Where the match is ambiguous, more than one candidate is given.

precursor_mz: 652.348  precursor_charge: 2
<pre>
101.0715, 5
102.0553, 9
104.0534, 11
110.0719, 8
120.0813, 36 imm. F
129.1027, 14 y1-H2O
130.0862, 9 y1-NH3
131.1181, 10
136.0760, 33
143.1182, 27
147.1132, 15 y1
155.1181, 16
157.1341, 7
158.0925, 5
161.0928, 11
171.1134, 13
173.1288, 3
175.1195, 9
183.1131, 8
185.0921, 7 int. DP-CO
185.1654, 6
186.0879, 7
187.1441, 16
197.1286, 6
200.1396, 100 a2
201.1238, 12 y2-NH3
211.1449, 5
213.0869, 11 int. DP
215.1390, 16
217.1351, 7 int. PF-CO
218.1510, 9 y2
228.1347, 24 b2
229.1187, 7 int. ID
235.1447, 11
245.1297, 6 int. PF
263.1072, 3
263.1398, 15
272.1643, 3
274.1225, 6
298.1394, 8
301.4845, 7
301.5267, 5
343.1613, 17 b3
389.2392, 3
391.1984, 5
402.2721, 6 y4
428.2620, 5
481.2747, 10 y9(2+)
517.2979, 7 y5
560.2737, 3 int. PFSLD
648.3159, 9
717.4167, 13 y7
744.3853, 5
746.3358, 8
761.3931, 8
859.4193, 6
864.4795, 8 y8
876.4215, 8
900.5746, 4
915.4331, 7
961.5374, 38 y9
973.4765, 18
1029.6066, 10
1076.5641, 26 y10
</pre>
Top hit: [+57.0215]-GIDPFSLDALAK
Confidence: moderate
Precursor neutral mass: 1302.681 Da

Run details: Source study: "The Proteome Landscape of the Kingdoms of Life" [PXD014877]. Experimental condition: organism: Gallus gallus; fraction: high-pH fraction 7. The enzyme used for digestion was trypsin. Which instrument and fragmentation? Q Exactive and HCD.